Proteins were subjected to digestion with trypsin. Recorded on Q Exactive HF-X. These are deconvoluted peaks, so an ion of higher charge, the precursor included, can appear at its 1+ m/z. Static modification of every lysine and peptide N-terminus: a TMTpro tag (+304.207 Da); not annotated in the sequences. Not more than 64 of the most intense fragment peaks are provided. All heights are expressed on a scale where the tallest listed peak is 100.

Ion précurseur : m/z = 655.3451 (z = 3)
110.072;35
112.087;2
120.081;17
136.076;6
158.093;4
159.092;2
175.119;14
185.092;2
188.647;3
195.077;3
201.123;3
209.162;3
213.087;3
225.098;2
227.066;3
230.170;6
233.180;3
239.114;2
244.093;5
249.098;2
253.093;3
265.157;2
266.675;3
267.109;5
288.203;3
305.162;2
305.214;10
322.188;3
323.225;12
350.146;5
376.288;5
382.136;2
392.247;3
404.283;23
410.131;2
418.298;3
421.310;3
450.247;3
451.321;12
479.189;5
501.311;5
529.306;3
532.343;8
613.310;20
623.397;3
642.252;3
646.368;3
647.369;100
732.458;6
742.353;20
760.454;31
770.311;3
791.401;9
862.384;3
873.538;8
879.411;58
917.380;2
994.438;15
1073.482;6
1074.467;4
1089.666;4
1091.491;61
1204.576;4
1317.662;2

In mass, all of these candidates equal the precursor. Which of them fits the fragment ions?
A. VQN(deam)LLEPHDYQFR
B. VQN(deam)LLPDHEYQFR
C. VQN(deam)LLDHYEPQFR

B (VQN(deam)LLPDHEYQFR).

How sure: 99%
Annotation:
110.072,immonium H
112.087,immonium R-NH3
120.081,immonium F
136.076,immonium Y
158.093,y1-NH3
175.119,y1
185.092,int PD-CO
213.087,int PD
225.098,int DH-CO
239.114,int HE-CO
244.093,int QN(deam)
249.098,int HE-H2O
253.093,int DH
267.109,int HE
305.162,y2-NH3
305.214,tag ion
322.188,y2
350.146,int PDH
376.288,a1
382.136,int DHE
404.283,b1
450.247,y3
479.189,int PDHE
532.343,b2
613.310,y4
642.252,int PDHEY
647.369,b3
732.458,a4
742.353,y5
760.454,b4
770.311,int PDHEYQ
862.384,y6-NH3
873.538,b5
879.411,y6
994.438,y7
1073.482,y8-H2O
1074.467,y8-NH3
1091.491,y8
1204.576,y9
1317.662,y10